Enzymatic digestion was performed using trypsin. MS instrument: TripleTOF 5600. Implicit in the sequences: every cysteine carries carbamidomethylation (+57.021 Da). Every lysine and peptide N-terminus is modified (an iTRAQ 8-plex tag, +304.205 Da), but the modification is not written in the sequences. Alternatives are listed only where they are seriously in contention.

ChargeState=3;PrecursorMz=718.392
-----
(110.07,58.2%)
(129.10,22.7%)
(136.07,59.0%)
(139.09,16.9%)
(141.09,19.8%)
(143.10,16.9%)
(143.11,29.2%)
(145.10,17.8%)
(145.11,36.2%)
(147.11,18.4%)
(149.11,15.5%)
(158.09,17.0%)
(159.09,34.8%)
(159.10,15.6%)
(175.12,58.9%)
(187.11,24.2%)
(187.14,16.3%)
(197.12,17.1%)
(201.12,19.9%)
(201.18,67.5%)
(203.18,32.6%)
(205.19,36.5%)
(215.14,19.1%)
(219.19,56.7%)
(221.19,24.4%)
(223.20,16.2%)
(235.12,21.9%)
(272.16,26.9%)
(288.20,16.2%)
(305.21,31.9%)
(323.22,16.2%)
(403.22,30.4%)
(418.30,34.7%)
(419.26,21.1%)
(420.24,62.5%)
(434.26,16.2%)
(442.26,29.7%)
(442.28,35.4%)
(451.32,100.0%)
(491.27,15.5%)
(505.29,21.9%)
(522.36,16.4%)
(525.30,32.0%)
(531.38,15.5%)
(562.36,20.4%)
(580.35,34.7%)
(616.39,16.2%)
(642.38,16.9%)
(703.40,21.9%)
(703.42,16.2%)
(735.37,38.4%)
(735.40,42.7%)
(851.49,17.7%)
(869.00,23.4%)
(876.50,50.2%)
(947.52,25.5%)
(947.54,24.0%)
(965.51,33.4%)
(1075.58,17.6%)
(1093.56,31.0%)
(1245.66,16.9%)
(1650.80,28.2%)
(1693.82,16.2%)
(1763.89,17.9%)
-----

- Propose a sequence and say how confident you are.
  HTVYAALQDFSQVTLR
P(correct): 99%

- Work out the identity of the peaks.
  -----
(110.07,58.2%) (immonium H)
(129.10,22.7%) (?)
(136.07,59.0%) (immonium Y)
(139.09,16.9%) (?)
(141.09,19.8%) (?)
(143.10,16.9%) (?)
(143.11,29.2%) (?)
(145.10,17.8%) (?)
(145.11,36.2%) (?)
(147.11,18.4%) (?)
(149.11,15.5%) (?)
(158.09,17.0%) (?)
(159.09,34.8%) (?)
(159.10,15.6%) (?)
(175.12,58.9%) (y1)
(187.11,24.2%) (?)
(187.14,16.3%) (?)
(197.12,17.1%) (?)
(201.12,19.9%) (?)
(201.18,67.5%) (?)
(203.18,32.6%) (?)
(205.19,36.5%) (?)
(215.14,19.1%) (?)
(219.19,56.7%) (?)
(221.19,24.4%) (?)
(223.20,16.2%) (?)
(235.12,21.9%) (?)
(272.16,26.9%) (b2(2+))
(288.20,16.2%) (y2)
(305.21,31.9%) (cleaved tag)
(323.22,16.2%) (?)
(403.22,30.4%) (b4(2+))
(418.30,34.7%) (?)
(419.26,21.1%) (?)
(420.24,62.5%) (?)
(434.26,16.2%) (?)
(442.26,29.7%) (internal-QVTL)
(442.28,35.4%) (b1)
(451.32,100.0%) (?)
(491.27,15.5%) (?)
(505.29,21.9%) (?)
(522.36,16.4%) (?)
(525.30,32.0%) (b2-H2O)
(531.38,15.5%) (?)
(562.36,20.4%) (?)
(580.35,34.7%) (?)
(616.39,16.2%) (y5)
(642.38,16.9%) (b3)
(703.40,21.9%) (y6)
(703.42,16.2%) (?)
(735.37,38.4%) (?)
(735.40,42.7%) (?)
(851.49,17.7%) (?)
(869.00,23.4%) (?)
(876.50,50.2%) (b5)
(947.52,25.5%) (b6)
(947.54,24.0%) (?)
(965.51,33.4%) (y8)
(1075.58,17.6%) (?)
(1093.56,31.0%) (y9)
(1245.66,16.9%) (?)
(1650.80,28.2%) (?)
(1693.82,16.2%) (?)
(1763.89,17.9%) (?)
-----